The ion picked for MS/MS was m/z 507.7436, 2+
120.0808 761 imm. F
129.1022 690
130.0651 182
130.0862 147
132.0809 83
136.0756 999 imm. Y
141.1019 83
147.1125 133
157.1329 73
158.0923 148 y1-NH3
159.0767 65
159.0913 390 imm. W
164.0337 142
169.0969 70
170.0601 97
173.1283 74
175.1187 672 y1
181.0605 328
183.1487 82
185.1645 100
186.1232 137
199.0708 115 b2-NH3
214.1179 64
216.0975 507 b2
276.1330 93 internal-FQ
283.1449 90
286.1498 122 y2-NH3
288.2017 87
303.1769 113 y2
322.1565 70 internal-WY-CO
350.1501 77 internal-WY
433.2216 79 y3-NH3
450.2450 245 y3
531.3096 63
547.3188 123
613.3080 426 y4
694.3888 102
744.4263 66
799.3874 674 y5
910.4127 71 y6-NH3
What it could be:
1) SQWYFQR: almost certain
Calculated monoisotopic mass: 1013.4719 Da
Error: +0.7 ppm
Bond coverage: 5 of 6
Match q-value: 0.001

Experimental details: Digestion: trypsin. Instrument = Q Exactive; fragmentation = HCD.